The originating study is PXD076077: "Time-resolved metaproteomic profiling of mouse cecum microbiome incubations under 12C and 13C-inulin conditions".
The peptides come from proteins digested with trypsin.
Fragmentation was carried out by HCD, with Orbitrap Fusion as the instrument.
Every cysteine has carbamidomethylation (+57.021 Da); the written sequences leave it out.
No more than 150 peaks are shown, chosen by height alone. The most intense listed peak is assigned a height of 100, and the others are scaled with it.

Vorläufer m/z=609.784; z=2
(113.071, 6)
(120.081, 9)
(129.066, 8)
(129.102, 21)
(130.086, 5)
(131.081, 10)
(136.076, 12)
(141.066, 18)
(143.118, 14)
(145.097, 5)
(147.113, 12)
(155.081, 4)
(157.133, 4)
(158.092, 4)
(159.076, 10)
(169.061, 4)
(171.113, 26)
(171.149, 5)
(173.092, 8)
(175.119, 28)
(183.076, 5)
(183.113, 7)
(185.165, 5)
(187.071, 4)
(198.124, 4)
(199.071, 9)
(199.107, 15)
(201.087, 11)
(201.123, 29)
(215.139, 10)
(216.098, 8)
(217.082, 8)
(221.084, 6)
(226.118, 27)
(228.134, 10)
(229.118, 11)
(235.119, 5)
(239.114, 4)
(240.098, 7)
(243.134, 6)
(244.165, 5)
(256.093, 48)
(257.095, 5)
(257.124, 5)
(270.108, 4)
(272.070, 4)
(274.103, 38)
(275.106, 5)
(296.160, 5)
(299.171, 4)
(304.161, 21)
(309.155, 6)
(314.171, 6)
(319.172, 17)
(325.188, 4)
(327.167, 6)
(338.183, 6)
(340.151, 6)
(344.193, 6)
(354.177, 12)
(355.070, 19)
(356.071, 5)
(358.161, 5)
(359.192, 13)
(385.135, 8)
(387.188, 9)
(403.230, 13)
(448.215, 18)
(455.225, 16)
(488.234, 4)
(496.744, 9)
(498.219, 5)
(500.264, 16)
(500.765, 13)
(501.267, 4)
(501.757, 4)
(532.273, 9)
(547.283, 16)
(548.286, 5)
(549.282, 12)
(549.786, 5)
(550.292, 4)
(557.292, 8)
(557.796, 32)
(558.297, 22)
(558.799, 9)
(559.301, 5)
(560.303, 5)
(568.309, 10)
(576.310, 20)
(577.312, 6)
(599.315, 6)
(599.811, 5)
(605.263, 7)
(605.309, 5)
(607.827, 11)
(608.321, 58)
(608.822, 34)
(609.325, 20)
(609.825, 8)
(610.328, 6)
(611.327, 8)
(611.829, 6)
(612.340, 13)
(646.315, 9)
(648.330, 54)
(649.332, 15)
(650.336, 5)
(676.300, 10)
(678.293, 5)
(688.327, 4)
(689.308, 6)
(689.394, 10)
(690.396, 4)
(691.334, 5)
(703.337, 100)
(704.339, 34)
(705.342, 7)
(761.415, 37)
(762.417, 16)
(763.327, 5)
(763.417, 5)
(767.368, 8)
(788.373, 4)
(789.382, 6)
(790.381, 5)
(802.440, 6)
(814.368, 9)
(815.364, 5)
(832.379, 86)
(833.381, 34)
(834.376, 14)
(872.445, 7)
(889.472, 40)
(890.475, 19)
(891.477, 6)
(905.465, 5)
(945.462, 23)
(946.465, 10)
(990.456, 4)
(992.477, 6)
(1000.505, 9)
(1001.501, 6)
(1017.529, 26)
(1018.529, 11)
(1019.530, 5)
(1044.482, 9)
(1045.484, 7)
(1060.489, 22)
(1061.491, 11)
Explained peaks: 131.081 is a2, 141.066 is b2-18, 158.092 is y1-17, 159.076 is b2, 175.119 is y1, 256.093 is b3-18, 257.095 is b3-18 M+1, 274.103 is b3, 275.106 is b3 M+1, 304.161 is y2, 340.151 is int. DLE-18, 358.161 is int. DLE, 359.192 is a4, 387.188 is b4, 403.230 is y3, 498.219 is b5-18, 532.273 is y4, 646.315 is y5, 703.337 is y6, 704.339 is y6 M+1, 705.342 is y6 M+2, 814.368 is y7-18, 815.364 is y7-18 M+1, 832.379 is y7, 833.381 is y7 M+1, 945.462 is y8, 946.465 is y8 M+1, 1060.489 is y9, 1061.491 is y9 M+1
First choice: GTDLEGNEVER
P(correct): 0.99
Mods: none
Molecular formula: C48H79N15O22
Observed mass: 1217.553 Da
Looks chimeric with: GAVAMVGCNNPK/2 at m/z 609.29, with 129.066 is b2, 147.113 is y1, 228.134 is b3, 244.165 is y2, 299.171 is b4, 689.308 is y6, 788.373 is y7, 990.456 is y9